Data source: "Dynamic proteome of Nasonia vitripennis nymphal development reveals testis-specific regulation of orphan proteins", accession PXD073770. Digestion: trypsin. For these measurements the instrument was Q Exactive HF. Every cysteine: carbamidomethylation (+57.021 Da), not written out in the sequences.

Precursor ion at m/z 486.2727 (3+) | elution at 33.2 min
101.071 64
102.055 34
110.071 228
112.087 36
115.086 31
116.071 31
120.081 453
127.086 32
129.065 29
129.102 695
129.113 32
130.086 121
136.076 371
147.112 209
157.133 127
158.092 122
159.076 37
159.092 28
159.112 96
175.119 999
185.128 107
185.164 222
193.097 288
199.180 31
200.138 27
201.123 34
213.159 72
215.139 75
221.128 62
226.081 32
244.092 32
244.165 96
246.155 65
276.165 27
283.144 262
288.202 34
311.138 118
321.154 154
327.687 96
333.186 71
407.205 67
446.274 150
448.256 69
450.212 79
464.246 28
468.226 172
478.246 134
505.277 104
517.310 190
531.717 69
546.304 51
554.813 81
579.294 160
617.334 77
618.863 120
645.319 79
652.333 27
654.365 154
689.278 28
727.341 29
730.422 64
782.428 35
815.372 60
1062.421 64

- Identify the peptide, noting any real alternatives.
  GYKVNLQHALGTR
Conf.: 0.99

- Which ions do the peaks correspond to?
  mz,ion
175.119,y1
136.076,immonium Y
193.097,a2
110.071,immonium H
517.310,y5
654.365,y6
446.274,y4
157.133,int. AL-CO
158.092,y1-NH3
618.863,y11^2
185.128,int. AL
505.277,y9^2
327.687,y6^2
554.813,y10^2
333.186,y3
448.256,b4
101.071,immonium Q
546.304,y10-NH3^2
159.076,int. GT
112.087,immonium R-NH3
782.428,y7
129.113,immonium R
276.165,y2

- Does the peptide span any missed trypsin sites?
  n = 1; after K3.

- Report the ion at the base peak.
  The m/z 175.119 peak is y1, meaning the last residue (R), charge 1+.

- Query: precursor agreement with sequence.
  m/z calculated: 486.2722. Resulting error: +1.1 ppm.